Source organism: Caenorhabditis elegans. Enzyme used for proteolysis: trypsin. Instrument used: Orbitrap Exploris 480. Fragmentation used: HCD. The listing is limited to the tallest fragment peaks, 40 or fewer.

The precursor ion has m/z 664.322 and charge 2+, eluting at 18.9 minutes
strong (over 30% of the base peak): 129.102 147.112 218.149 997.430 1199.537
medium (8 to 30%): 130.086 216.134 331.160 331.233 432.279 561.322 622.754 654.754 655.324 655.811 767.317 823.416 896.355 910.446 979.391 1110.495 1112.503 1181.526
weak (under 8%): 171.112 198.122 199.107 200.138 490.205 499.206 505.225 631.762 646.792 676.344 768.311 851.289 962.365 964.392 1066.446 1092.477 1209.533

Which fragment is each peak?
y1 +K	147.112
y2 +A	218.149
y3 +I	331.233
y4 +T	432.279
y5 +E	561.322
y6 +D	676.344
y7 +F	823.416
y8 +S	910.446
y10 +DS	1112.503
y11 +S	1199.537
b2 +KS	216.134
b3 +D	331.160
b5 +SS	505.225
b7 +FD	767.317
b8 +E	896.355
b9^2 +T	499.206
b10 +I	1110.495
b11 +A	1181.526
y1-H2O	129.102
y1-NH3	130.086
y2-H2O	200.138
b2-H2O	198.122
b2-NH3	199.107
b9-H2O	979.391
b9-H2O^2	490.205
b10-H2O	1092.477
prec-NH3^2	655.811

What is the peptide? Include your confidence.
KSDSSFDETIAK, probability 0.99

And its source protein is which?
Protein disulfide-isomerase 1 (pdi-1, Q17967), residues 263 to 274.

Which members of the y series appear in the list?
y1, y2, y3, y4, y5, y6, y7, y8, y10 and y11.

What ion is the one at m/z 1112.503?
mz=1112.503; ion=y10; description=the last 10 residues (DSSFDETIAK), charge 1+

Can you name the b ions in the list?
b2, b3, b5, b7, b8, b9, b10 and b11.